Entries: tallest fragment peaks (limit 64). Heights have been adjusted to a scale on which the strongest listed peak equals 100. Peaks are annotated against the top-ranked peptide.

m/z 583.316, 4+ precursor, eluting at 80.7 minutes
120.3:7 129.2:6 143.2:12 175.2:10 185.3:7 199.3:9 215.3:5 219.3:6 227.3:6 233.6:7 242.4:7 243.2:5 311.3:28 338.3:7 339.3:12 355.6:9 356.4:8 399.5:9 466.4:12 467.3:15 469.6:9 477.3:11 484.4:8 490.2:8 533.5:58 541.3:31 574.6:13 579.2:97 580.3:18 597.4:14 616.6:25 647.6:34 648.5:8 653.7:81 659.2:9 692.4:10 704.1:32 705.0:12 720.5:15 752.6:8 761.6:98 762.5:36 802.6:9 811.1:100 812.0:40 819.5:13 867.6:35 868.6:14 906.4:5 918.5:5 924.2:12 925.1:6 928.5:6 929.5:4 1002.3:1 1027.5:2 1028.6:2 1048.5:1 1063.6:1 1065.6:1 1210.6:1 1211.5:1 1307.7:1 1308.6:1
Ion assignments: 175.2 (y1); 928.5 (y7); 1065.6 (y8); 533.5 (y8^2); 647.6 (y10^2); 704.1 (y11^2); 469.6 (y11^3); 761.6 (y12^2); 811.1 (y13^2); 541.3 (y13^3); 867.6 (y14^2); 924.2 (y15^2); 616.6 (y15^3); 659.2 (y16^3); 356.4 (b4); 484.4 (b5); 597.4 (b6); 752.6 (y12-18^2); 338.3 (b4-18); 339.3 (b4-17); 466.4 (b5-18); 467.3 (b5-17); 692.4 (b7-18); 906.4 (b9-18); 215.3 (a3); 929.5 (y7 13C)
Peptide matches:
1. QGGIQLLVDLLDHRMTEVHR: 99%
Modified residues: none
Chemical formula: C100H168N32O30S
Calculated mass: 2329.2325 Da
Explained intensity: 52%
Bond coverage: 10 of 19
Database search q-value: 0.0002
Measured neutral mass: 2329.235 Da
Stretches of unproven order: Q1-I4, L11-D12, R14-H19

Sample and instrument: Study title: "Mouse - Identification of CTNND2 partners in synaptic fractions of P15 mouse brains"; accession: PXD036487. Organism(s): Mus musculus. Brain subcellular fractionation gave CHAPS-solubilised synaptic membranes; co-IP used anti-CTNND2 or IgG cross-linked to protein G magnetic beads; on-bead trypsin/LysC digestion; C18 StageTip desalting; LC-MS/MS on an Orbitrap Fusion. Sample details: strain: Swiss; material: brain synaptic membrane fraction; time: postnatal day 15. Proteolysis was carried out with trypsin. MS instrument: Orbitrap Fusion | fragmentation: HCD. Fragment masses are of low resolution, good to about 0.5 m/z.